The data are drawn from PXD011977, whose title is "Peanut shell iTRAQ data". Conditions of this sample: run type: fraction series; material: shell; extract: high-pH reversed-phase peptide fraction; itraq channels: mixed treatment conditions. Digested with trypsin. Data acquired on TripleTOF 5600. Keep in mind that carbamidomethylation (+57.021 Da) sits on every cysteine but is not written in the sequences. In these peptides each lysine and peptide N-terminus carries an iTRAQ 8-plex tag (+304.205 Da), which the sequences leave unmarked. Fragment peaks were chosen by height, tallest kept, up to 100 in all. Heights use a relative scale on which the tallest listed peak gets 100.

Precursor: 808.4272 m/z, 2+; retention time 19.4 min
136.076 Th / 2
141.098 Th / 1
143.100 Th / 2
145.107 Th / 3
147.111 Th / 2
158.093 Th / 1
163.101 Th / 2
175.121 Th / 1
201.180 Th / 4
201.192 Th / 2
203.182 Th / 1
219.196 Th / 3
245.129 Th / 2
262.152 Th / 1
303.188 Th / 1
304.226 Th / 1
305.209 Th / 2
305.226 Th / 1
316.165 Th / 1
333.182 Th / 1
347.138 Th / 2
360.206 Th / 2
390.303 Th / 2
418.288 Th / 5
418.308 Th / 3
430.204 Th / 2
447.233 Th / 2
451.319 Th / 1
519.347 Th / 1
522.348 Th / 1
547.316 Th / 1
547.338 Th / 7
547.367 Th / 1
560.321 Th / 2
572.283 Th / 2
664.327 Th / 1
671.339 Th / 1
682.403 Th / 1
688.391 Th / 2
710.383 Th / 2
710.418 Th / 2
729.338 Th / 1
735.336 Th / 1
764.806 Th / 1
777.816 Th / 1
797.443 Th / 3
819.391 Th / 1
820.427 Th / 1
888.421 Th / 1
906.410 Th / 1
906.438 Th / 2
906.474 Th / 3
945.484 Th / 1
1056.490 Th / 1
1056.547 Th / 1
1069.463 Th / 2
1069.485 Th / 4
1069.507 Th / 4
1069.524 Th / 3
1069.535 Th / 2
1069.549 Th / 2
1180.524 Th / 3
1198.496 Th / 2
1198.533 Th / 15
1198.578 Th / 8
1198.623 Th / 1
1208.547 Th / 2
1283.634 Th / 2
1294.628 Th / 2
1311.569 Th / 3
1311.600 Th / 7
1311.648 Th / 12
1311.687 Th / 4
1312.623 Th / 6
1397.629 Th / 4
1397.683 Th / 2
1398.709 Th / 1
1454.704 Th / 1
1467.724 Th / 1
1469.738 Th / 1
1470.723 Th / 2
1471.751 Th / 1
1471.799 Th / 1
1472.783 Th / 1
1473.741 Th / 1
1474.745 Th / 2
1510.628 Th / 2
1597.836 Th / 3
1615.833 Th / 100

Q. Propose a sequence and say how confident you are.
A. IEYSMQLNASR
Confidence in the match: 0.99

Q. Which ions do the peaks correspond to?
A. 175.121: y(1) | 262.152: y(2) | 333.182: y(3) | 447.233: y(4) | 560.321: y(5) | 906.438: y(8) | 1069.507: y(9) | 1198.533: y(10) | 547.338: b(2) | 797.443: b(4) | 1056.547: b(6) | 158.093: y(1)-NH3 | 245.129: y(2)-NH3 | 316.165: y(3)-NH3 | 430.204: y(4)-NH3 | 671.339: y(6)-NH3 | 888.421: y(8)-H2O | 1180.524: y(10)-H2O | 390.303: a(1) | 519.347: a(2) | 682.403: a(3) | 136.076: Imm-Y

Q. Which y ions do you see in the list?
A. y1, y2, y3, y4, y5, y8, y9 and y10.

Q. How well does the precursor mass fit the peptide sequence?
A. The expected m/z is 808.4244, making the error +3.5 ppm.